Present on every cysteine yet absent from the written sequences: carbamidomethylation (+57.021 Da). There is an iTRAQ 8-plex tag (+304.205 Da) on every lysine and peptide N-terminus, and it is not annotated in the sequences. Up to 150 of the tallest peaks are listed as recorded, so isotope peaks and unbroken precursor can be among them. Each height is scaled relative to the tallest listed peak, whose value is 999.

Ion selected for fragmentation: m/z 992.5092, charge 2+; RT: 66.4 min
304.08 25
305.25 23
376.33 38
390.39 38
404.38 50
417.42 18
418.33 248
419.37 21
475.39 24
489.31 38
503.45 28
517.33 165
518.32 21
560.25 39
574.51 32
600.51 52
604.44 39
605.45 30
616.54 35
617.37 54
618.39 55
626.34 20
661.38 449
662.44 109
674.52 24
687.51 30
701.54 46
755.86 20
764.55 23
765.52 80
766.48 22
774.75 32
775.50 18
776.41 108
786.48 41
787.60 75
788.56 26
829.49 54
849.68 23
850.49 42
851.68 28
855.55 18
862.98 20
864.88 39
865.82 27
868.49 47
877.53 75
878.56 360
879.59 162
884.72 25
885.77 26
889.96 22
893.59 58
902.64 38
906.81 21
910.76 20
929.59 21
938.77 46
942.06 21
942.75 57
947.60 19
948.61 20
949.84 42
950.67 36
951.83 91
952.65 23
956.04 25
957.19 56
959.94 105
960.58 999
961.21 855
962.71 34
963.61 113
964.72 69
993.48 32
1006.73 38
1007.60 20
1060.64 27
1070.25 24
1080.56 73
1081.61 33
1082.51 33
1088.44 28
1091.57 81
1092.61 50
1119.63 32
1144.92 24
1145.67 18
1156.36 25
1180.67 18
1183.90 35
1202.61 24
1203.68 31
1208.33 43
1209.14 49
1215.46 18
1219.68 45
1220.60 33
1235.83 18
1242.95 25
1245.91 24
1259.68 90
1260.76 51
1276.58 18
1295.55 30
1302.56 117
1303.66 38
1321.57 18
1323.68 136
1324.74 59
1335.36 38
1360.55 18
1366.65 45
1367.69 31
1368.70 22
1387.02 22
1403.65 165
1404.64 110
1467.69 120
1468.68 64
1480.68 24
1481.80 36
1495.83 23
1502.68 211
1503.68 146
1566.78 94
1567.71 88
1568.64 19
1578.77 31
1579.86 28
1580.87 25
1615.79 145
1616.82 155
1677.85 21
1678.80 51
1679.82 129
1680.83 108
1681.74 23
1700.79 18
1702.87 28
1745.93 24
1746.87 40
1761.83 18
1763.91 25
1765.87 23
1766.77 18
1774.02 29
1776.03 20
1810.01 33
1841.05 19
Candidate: LVTM[+15.9949]QIW[+15.9949]DTAGQER (0.75)
Labelled peaks: {"560.25": "y5+", "661.38": "y6+ +T", "776.41": "y7+ +D", "1091.57": "y9+ +IW[+15.9949]", "1219.68": "y10+ +Q", "1366.65": "y11+ +M[+15.9949]", "1467.69": "y12+ +T", "1566.78": "y13+ +V", "418.33": "b1+ +L", "517.33": "b2+ +V", "618.39": "b3+ +T", "765.52": "b4+ +M[+15.9949]", "893.59": "b5+ +Q", "1006.73": "b6+ +I", "1323.68": "b8+ +W[+15.9949]D", "1495.83": "b10+ +TA", "1810.01": "b13+ +GQE", "1202.61": "y10-NH3+", "600.51": "b3-H2O+", "390.39": "a1+", "419.37": "b1+ isotope", "518.32": "b2+ isotope", "662.44": "y6+ isotope", "766.48": "b4+ isotope", "1007.60": "b6+ isotope", "1092.61": "y9+ isotope", "1220.60": "y10+ isotope", "1324.74": "b8+ isotope", "1367.69": "y11+ isotope", "1468.68": "y12+ isotope", "1567.71": "y13+ isotope"}

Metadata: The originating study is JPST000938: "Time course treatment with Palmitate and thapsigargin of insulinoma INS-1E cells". The sample was sourced from Rattus rattus. Conditions of this sample: material: INS-1E insulinoma cells; strain: INS-1E. enzyme=trypsin. Acquisition details: instrument LTQ Orbitrap Velos, fragmentation CID. Low-resolution MS/MS; allow 0.5 m/z on fragment masses.